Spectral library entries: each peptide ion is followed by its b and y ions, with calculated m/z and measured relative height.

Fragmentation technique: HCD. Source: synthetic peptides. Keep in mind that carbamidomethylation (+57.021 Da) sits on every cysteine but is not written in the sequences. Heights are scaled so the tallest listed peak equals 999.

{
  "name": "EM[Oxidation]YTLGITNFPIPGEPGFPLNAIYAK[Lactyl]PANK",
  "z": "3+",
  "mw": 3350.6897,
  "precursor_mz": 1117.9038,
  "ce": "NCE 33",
  "masses": [147.113, 261.156, 277.085, 332.193, 429.246, 440.149, 541.196, 581.317, 629.362, 654.280, 686.385, 700.399, 711.302, 759.919, 824.386, 836.956, 863.462, 925.434, 976.546, 978.515, 1039.476, 1047.583, 1161.626, 1186.545, 1274.710, 1371.763, 1396.682, 1510.759, 1518.832, 1575.853, 1672.906, 1956.023],
  "heights": [27, 120, 78, 49, 999, 36, 48, 31, 222, 38, 59, 187, 95, 23, 86, 242, 379, 19, 163, 159, 37, 102, 136, 98, 47, 469, 41, 17, 26, 28, 182, 48],
  "ann": ["y(1)", "y(2)", "b(2)", "y(3)", "y(4)", "b(3)", "b(4)", "y(10)^2", "y(5)", "b(5)", "y(12)^2", "y(6)", "b(6)", "y(13)^2", "b(7)", "y(15)^2", "y(7)", "b(8)", "y(8)", "y(18)^2", "b(9)", "y(9)", "y(10)", "b(10)", "y(11)", "y(12)", "b(12)", "b(27)^2", "y(13)", "y(14)", "y(15)", "y(18)"]
}

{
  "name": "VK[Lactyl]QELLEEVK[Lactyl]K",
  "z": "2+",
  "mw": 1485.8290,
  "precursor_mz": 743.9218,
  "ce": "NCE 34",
  "masses": [147.113, 300.192, 347.229, 428.250, 446.297, 557.293, 575.340, 670.377, 694.388, 704.383, 783.461, 817.467, 912.504, 930.551, 1041.546, 1059.593, 1140.615, 1187.652, 1387.768],
  "heights": [174, 999, 750, 212, 328, 141, 301, 63, 83, 435, 44, 503, 27, 438, 143, 634, 14, 761, 51],
  "ann": ["y(1)", "b(2)", "y(2)", "b(3)", "y(3)", "b(4)", "y(4)", "b(5)", "y(10)^2", "y(5)", "b(6)", "y(6)", "b(7)", "y(7)", "b(8)", "y(8)", "b(9)", "y(9)", "y(10)"]
}

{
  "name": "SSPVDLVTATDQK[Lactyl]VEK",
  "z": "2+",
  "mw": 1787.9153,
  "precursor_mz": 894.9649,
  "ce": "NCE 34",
  "masses": [147.113, 175.071, 272.124, 276.155, 371.193, 375.224, 486.219, 575.340, 599.304, 703.398, 818.425, 851.449, 919.473, 990.510, 1091.558, 1190.626, 1303.710, 1418.737, 1517.806],
  "heights": [94, 28, 85, 69, 75, 111, 62, 167, 89, 217, 126, 38, 294, 363, 999, 511, 197, 222, 75],
  "ann": ["y(1)", "b(2)", "b(3)", "y(2)", "b(4)", "y(3)", "b(5)", "y(4)", "b(6)", "y(5)", "y(6)", "y(15)^2", "y(7)", "y(8)", "y(9)", "y(10)", "y(11)", "y(12)", "y(13)"]
}

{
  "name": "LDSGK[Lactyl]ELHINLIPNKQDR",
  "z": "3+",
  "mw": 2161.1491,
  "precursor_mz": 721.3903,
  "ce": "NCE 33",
  "masses": [175.119, 229.118, 290.146, 316.150, 379.201, 418.204, 476.740, 533.282, 546.299, 549.307, 590.304, 605.849, 646.846, 660.342, 674.378, 702.330, 730.920, 757.395, 795.442, 870.479, 895.500, 924.010, 952.473, 967.526, 983.563, 1025.040, 1065.557, 1097.606, 1179.600, 1210.690, 1292.684, 1347.749, 1405.769],
  "heights": [227, 182, 14, 23, 179, 44, 20, 43, 39, 19, 73, 18, 26, 63, 35, 36, 49, 999, 77, 99, 52, 86, 78, 206, 61, 150, 55, 176, 123, 102, 117, 64, 28],
  "ann": ["y(1)", "b(2)", "y(2)", "b(3)", "y(6)^2", "y(3)", "b(8)^2", "b(9)^2", "y(4)", "y(9)^2", "b(10)^2", "y(10)^2", "b(11)^2", "y(5)", "y(11)^2", "b(6)", "y(12)^2", "y(6)", "y(13)^2", "y(7)", "y(14)^2", "y(15)^2", "b(8)", "y(16)^2", "y(8)", "y(17)^2", "b(9)", "y(9)", "b(10)", "y(10)", "b(11)", "y(11)", "b(12)"]
}

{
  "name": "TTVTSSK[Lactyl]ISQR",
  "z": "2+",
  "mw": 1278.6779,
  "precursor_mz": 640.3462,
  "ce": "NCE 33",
  "masses": [175.119, 203.103, 302.171, 303.178, 352.208, 390.210, 395.725, 403.219, 489.764, 503.294, 703.410, 790.442, 877.474, 978.521, 1077.590, 1178.638],
  "heights": [122, 212, 49, 45, 17, 222, 20, 37, 21, 176, 138, 296, 620, 999, 397, 16],
  "ann": ["y(1)", "b(2)", "b(3)", "y(2)", "y(5)^2", "y(3)", "y(6)^2", "b(4)", "y(8)^2", "y(4)", "y(5)", "y(6)", "y(7)", "y(8)", "y(9)", "y(10)"]
}

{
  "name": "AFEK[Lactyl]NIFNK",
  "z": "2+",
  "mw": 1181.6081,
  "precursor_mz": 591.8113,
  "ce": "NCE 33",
  "masses": [147.113, 219.113, 261.156, 261.158, 348.155, 408.224, 418.237, 482.759, 521.308, 548.271, 556.293, 635.351, 662.314, 775.398, 835.467, 964.510, 1111.578],
  "heights": [518, 615, 692, 692, 47, 792, 22, 41, 274, 62, 96, 537, 44, 71, 694, 999, 49],
  "ann": ["y(1)", "b(2)", "y(2)", "y(4)^2", "b(3)", "y(3)", "y(6)^2", "y(7)^2", "y(4)", "b(4)", "y(8)^2", "y(5)", "b(5)", "b(6)", "y(6)", "y(7)", "y(8)"]
}

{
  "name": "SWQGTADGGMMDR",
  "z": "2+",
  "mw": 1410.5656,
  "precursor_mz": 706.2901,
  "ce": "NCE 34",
  "masses": [175.119, 274.119, 290.146, 402.177, 421.186, 459.199, 552.227, 609.248, 666.270, 781.297, 852.334, 953.382, 1010.403, 1122.434, 1138.462],
  "heights": [526, 452, 62, 57, 97, 62, 47, 75, 862, 383, 356, 206, 999, 123, 336],
  "ann": ["y(1)", "b(2)", "y(2)", "b(3)", "y(3)", "b(4)", "y(4)", "y(5)", "y(6)", "y(7)", "y(8)", "y(9)", "y(10)", "b(11)", "y(11)"]
}

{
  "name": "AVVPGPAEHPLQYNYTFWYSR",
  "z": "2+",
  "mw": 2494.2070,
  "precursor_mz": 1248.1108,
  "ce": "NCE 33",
  "masses": [171.113, 175.119, 262.151, 270.181, 425.214, 611.294, 721.388, 758.362, 819.391, 858.447, 859.410, 887.920, 1022.473, 1036.487, 1064.997, 1113.524, 1136.516, 1163.058, 1299.579, 1427.638, 1540.722, 1637.775, 1774.834, 1903.876],
  "heights": [305, 77, 36, 64, 67, 79, 24, 54, 35, 96, 77, 48, 53, 91, 96, 658, 119, 56, 176, 123, 87, 999, 141, 27],
  "ann": ["b(2)", "y(1)", "y(2)", "b(3)", "y(3)", "y(4)", "b(8)", "y(5)", "y(12)^2", "b(9)", "y(6)", "y(13)^2", "y(7)", "y(16)^2", "y(17)^2", "y(18)^2", "y(8)", "y(19)^2", "y(9)", "y(10)", "y(11)", "y(12)", "y(13)", "y(14)"]
}

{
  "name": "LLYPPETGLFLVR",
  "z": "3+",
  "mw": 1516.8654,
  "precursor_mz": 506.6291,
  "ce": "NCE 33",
  "masses": [175.119, 227.175, 267.674, 274.187, 387.271, 390.239, 487.292, 516.298, 534.340, 564.824, 584.344, 647.424, 704.445, 713.387, 805.493, 871.456, 934.536, 1031.588],
  "heights": [348, 289, 83, 235, 452, 43, 92, 70, 999, 306, 26, 184, 399, 35, 272, 116, 73, 283],
  "ann": ["y(1)", "b(2)", "y(4)^2", "y(2)", "y(3)", "b(3)", "b(4)", "y(9)^2", "y(4)", "y(10)^2", "b(5)", "y(5)", "y(6)", "b(6)", "y(7)", "b(8)", "y(8)", "y(9)"]
}

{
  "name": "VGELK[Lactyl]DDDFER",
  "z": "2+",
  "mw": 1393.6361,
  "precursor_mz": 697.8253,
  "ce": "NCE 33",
  "masses": [157.097, 175.119, 286.140, 304.162, 399.224, 451.230, 498.717, 555.259, 566.257, 599.340, 681.284, 796.311, 996.427, 1109.511, 1220.532, 1238.554, 1295.575],
  "heights": [251, 319, 448, 59, 63, 224, 109, 79, 232, 14, 296, 999, 970, 385, 26, 79, 320],
  "ann": ["b(2)", "y(1)", "b(3)", "y(2)", "b(4)", "y(3)", "y(7)^2", "y(8)^2", "y(4)", "b(5)", "y(5)", "y(6)", "y(7)", "y(8)", "b(10)", "y(9)", "y(10)"]
}

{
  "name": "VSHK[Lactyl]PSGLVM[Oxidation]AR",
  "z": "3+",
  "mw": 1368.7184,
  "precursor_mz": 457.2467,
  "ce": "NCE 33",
  "masses": [175.119, 187.108, 197.099, 246.156, 246.634, 262.645, 303.176, 311.171, 324.167, 331.686, 354.687, 383.198, 393.191, 423.729, 439.740, 492.260, 523.787, 524.283, 605.344, 621.336, 635.832, 662.365, 708.367, 749.397, 765.389, 846.450, 878.473, 977.541, 1046.566],
  "heights": [287, 38, 21, 236, 150, 25, 35, 22, 291, 69, 47, 70, 784, 26, 26, 999, 30, 639, 158, 28, 23, 302, 27, 180, 330, 251, 175, 14, 33],
  "ann": ["y(1)", "b(2)", "y(3)^2", "y(2)", "y(4)^2", "b(4)^2", "y(5)^2", "b(5)^2", "b(3)", "y(6)^2", "b(6)^2", "b(7)^2", "y(3)", "y(8)^2", "b(8)^2", "y(4)", "y(9)^2", "b(4)", "y(5)", "b(5)", "y(11)^2", "y(6)", "b(6)", "y(7)", "b(7)", "y(8)", "b(8)", "b(9)", "y(9)"]
}

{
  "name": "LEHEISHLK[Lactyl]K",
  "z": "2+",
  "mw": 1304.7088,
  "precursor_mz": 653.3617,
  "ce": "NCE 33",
  "masses": [147.113, 243.134, 347.229, 380.193, 423.709, 460.313, 509.235, 532.298, 580.309, 596.820, 597.372, 622.320, 684.404, 709.352, 797.488, 846.410, 926.531, 959.495, 1063.589, 1159.611, 1192.632],
  "heights": [122, 57, 494, 338, 59, 191, 270, 999, 179, 137, 111, 92, 306, 60, 372, 144, 453, 145, 187, 48, 26],
  "ann": ["y(1)", "b(2)", "y(2)", "b(3)", "b(7)^2", "y(3)", "b(4)", "y(8)^2", "b(9)^2", "y(9)^2", "y(4)", "b(5)", "y(5)", "b(6)", "y(6)", "b(7)", "y(7)", "b(8)", "y(8)", "b(9)", "y(9)"]
}

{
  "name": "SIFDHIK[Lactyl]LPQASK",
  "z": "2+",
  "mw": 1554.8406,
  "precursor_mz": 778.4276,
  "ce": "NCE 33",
  "masses": [147.113, 201.123, 234.145, 305.182, 348.192, 457.243, 513.785, 530.293, 547.322, 562.311, 600.278, 604.835, 643.377, 678.370, 713.362, 843.493, 913.478, 956.578, 1026.562, 1093.636, 1208.663, 1251.673, 1322.710, 1355.732, 1409.742],
  "heights": [330, 229, 430, 441, 35, 56, 30, 999, 249, 129, 429, 83, 243, 206, 438, 393, 635, 273, 704, 106, 88, 85, 45, 82, 34],
  "ann": ["y(1)", "b(2)", "y(2)", "y(3)", "b(3)", "b(7)^2", "b(8)^2", "y(5)", "y(9)^2", "b(9)^2", "b(5)", "y(10)^2", "y(6)", "y(11)^2", "b(6)", "y(7)", "b(7)", "y(8)", "b(8)", "y(9)", "y(10)", "b(10)", "b(11)", "y(11)", "b(12)"]
}